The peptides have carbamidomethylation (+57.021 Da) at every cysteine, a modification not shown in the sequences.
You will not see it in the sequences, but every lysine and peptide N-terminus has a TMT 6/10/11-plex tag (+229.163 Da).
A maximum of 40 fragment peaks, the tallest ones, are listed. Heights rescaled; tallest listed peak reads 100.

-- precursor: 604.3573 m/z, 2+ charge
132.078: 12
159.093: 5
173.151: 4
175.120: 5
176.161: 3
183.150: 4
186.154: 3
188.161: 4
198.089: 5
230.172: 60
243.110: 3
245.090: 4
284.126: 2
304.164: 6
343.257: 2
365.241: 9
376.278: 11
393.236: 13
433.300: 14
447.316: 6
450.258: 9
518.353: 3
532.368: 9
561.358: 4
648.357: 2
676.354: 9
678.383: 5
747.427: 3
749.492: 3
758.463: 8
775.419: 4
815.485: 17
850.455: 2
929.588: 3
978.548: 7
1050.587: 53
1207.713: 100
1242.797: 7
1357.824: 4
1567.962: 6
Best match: YGPQ(+0.98)VGK [98%]
Precursor mass error: -1.1 ppm
Backbone bonds with an ion: 5 of 6
Order taken from the database: P3-Q4
Fragment matches:
mz,ion
230.172,tag ion
284.126,int(GPQ(+0.98))
365.241,a1
376.278,y1
393.236,b1
433.300,y2
450.258,b2
532.368,y3
648.357,a4
676.354,b4
747.427,a5
758.463,y5
775.419,b5
815.485,y6
1207.713,precursor

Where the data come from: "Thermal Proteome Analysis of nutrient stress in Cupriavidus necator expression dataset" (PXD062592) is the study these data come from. This one is from Cupriavidus necator H16. Recorded for this sample: strain: H16; material: cells. Proteins were cut into peptides with trypsin. Acquired on Q Exactive. Peaks come from MaxQuant's processed lists, in which most multiply charged fragments are given as 1+.